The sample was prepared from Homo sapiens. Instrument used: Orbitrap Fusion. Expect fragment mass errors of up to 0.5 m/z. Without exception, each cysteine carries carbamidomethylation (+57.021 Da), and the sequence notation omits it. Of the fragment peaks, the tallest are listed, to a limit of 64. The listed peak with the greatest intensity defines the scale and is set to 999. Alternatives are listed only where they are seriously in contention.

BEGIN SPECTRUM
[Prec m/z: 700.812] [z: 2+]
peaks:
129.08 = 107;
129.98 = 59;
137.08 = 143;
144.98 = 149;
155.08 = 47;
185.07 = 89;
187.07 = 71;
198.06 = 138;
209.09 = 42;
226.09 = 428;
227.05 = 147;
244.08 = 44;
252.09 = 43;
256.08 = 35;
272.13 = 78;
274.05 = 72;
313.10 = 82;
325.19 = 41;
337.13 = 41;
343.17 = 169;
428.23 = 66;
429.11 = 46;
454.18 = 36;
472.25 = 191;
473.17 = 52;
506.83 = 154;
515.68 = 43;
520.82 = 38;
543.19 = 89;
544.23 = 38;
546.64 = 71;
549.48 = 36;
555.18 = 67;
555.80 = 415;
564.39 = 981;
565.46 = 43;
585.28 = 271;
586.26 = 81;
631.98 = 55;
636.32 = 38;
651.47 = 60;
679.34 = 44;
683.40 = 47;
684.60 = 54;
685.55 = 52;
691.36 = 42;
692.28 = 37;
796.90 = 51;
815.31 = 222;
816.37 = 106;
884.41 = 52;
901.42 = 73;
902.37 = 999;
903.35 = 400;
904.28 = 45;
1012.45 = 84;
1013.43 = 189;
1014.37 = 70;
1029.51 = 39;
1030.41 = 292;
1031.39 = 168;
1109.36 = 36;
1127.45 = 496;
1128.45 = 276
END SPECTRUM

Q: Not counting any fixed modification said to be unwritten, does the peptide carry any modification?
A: Yes, specifically a heavy SILAC label on R13.

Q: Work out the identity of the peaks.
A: 902.37 = y8 | 564.39 = y10++ | 1127.45 = y10 | 903.35 = y8 isotope | 1030.41 = y9 | 1128.45 = y10 isotope | 585.28 = y5 | 815.31 = y7 | 472.25 = y4 | 1013.43 = y9-NH3 | 343.17 = y3 | 1031.39 = y9 isotope | 506.83 = y9-H2O++ | 144.98 = b2 | 816.37 = y7 isotope | 185.07 = y1 | 1012.45 = y9-H2O | 272.13 = y2 | 901.42 = a9 | 274.05 = b3 | 1014.37 = y9-NH3 isotope | 884.41 = y8-H2O | 473.17 = y4 isotope | 515.68 = y9++ | 325.19 = y3-H2O | 454.18 = y4-H2O | 256.08 = b3-H2O

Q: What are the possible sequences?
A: SGEPQSDDIEASR[Label:13C(6)15N(4)] [near certain, 99%]

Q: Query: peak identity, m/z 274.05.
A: The m/z 274.05 peak is b3, meaning the first 3 residues (SGE), charge 1+.

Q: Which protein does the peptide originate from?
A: Ubiquitin-protein ligase E3A (UBE3A, Q05086), residues 11 to 23.

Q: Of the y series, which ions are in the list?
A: y1, y2, y3, y4, y5, y7, y8, y9 and y10.